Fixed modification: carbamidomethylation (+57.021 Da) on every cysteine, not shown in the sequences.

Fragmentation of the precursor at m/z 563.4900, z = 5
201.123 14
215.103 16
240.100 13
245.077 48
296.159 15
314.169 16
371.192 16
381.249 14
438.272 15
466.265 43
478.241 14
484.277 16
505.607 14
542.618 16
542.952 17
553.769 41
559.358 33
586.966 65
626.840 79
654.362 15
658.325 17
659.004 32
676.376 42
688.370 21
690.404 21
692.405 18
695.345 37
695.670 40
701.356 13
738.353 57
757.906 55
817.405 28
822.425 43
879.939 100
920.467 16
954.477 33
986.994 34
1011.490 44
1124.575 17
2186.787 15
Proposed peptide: EALLGVQEDVDEYVKLGHEEQQKR at M+1
Posterior probability: 90%
Molecular formula: C121H194N34O43; Taxon: Homo sapiens; Order not shown by the fragments: E1-L3, L4-G5, V6-Q7, D9-V10, E20-R24
Peak labels: y14++ 879.939 | y10++ 626.840 | y14+++ 586.966 | y12++ 757.906 | int. ED 245.077 | y8 1011.490 | b5-H2O 466.265 | y13++ 822.425 | y11++ 676.376 | y16++ 986.994 | y7 954.477 | y6 817.405 | y5 688.370 | y9 1124.575 | y16+++ 658.325 | b5 484.277 | int. DV 215.103 | y15-H2O++ 920.467 | b3 314.169 | b3-H2O 296.159 | y12+++ 505.607 | y17+++ 701.356

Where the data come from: Sample: Homo sapiens. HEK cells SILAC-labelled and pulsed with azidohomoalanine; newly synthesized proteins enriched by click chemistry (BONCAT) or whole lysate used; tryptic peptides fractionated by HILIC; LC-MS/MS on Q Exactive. The proteins had been digested by trypsin. Fragmented by HCD.